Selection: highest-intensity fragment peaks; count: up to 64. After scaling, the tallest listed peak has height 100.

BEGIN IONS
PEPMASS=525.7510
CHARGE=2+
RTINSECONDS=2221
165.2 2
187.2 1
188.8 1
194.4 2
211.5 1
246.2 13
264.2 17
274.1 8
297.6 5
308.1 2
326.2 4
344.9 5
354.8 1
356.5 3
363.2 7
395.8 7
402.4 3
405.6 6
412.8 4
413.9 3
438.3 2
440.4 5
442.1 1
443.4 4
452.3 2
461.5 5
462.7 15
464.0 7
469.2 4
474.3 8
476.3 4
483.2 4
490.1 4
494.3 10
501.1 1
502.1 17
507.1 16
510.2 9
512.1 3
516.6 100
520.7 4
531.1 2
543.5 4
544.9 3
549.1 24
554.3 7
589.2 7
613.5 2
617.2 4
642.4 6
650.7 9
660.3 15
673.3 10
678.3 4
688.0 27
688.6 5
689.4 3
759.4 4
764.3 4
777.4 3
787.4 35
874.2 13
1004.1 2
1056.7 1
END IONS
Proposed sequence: SADVESVVSGT, 99%
Modified residues: none | Protein match: Delta-1-pyrroline-5-carboxylate dehydrogenase, mitochondrial (ALDH4A1, P30038) | Residues: 326-336 | Taxon: Homo sapiens | Precursor neutral mass: 1049.487 Da | Residues the ladder does not order: S1-D3, S9-T11
Peak assignments:
a3 or y3-18	246.2
y3	264.2
b3	274.1
y4	363.2
a5	474.3
b5	502.1
p-18^2+	516.6
y6	549.1
b6	589.2
y7-18 or a7	660.3
y7	678.3
y8	777.4
b8	787.4

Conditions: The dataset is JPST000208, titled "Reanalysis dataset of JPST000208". Sample: Homo sapiens. Recorded for this sample: material: cultured cells; health: colorectal cancer; mixed cell lines: SW480 (non-metastatic) and SW620 (metastatic). The peptides result from digestion with trypsin. Spectra were acquired on LTQ Orbitrap Velos. The fragment scans are low resolution (about ±0.5 m/z).